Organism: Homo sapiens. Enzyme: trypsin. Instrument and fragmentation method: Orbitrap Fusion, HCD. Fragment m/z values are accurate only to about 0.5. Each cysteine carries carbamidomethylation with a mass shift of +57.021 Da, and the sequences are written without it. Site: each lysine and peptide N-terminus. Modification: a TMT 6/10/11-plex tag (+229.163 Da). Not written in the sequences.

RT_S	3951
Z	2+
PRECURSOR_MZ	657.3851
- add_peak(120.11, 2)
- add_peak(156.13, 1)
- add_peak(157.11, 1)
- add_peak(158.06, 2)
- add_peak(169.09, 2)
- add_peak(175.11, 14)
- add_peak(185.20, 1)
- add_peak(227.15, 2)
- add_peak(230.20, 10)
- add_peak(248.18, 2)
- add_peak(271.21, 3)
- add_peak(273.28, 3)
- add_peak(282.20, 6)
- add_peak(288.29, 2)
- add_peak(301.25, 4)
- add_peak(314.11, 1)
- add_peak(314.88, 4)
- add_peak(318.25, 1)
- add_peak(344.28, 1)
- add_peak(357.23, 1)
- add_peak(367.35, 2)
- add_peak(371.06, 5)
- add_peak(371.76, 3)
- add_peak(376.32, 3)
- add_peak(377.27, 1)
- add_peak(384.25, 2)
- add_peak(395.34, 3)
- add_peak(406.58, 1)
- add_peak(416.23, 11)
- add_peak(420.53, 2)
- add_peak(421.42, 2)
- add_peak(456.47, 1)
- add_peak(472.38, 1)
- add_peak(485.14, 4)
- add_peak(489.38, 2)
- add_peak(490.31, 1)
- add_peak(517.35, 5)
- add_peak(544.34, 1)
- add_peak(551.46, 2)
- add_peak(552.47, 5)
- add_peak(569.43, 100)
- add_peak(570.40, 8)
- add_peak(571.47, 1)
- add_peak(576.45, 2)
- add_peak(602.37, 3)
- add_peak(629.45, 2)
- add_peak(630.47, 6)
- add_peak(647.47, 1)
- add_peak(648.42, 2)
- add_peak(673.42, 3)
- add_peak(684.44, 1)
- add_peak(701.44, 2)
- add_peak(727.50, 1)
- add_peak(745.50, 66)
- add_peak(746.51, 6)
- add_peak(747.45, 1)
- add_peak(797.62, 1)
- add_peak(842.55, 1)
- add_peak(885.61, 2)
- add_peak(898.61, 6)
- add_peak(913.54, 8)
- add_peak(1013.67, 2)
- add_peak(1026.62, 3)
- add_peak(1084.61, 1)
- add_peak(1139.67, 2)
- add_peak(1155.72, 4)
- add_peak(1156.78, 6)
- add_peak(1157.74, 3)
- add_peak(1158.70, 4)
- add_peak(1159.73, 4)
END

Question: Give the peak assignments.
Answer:
175.11  y1 +R
288.29  y2 +L
472.38  y4 +AL
569.43  y5 +P
898.61  y8 +TLD
1013.67  y9 +D
301.25  b1 +A
416.23  b2 +D
517.35  b3 +T
630.47  b4 +L
745.50  b5 +D
842.55  b6 +P
913.54  b7 +A
1026.62  b8 +L
271.21  y2-17
384.25  y3-17
552.47  y5-17
273.28  a1
602.37  a4
885.61  a7
570.40  y5 isotope
746.51  b5 isotope

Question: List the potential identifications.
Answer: ADTLDPALLR (0.99)

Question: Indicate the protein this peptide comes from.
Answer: 26S proteasome regulatory subunit 6B (PSMC4, P43686), residues 314 to 323.